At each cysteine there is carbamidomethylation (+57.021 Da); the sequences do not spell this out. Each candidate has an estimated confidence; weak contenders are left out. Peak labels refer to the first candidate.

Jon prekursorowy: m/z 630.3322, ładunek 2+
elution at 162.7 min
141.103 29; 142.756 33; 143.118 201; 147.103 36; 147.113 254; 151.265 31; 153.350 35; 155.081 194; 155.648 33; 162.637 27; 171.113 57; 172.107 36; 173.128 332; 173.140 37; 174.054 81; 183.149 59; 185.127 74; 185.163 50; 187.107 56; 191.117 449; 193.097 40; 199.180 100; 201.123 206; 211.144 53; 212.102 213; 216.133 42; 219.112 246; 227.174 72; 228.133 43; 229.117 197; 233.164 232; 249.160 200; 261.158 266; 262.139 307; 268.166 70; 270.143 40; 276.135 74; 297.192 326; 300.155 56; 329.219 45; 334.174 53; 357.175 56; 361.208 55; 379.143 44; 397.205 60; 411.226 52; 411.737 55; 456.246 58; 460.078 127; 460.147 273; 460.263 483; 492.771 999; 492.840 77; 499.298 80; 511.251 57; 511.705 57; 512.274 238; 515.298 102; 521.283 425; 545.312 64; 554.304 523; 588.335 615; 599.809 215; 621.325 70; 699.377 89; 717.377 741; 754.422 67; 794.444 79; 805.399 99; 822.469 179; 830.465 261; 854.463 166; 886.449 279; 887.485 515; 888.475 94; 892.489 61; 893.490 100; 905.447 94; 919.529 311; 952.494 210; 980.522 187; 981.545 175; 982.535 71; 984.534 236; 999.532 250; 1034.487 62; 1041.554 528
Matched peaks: y1+ at 147.113, y2+ at 262.139, y3+ at 361.208, y6+ at 588.335, y7+ at 717.377, y8+ at 830.465, y9+ at 887.485, y10+ at 984.534, y10++ at 492.771, y11+ at 1041.554, y11++ at 521.283, b2+ at 219.112, b3+ at 276.135, y11-H2O++ at 512.274, b11-H2O+ at 980.522, a2+ at 191.117, precursor-H2O++ at 621.325, internal-GL-CO at 143.118, internal-GP at 155.081, internal-GL at 171.113, internal-GPG at 212.102, internal-GGL at 228.133, internal-PGL at 268.166, internal-GLE at 300.155, internal-GLEG at 357.175, internal-PGLE at 397.205, internal-PGLEGG at 511.251
Candidate: AFGPGLEGGLVN[Deamidated]K - very high
Mods: deamidation on N12; Elemental formula: C57H90N14O18; Theoretical neutral mass: 1258.6558 Da; Error: -4.7 ppm; Explained intensity: 49%; Protein: Filamin-C (FLNC, Q14315); Residues: 1355-1367; Protein's organism: Homo sapiens; Observed mass: 1258.650 Da

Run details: Species of origin: Homo sapiens. The sample was digested using trypsin. Peptides were fragmented with HCD.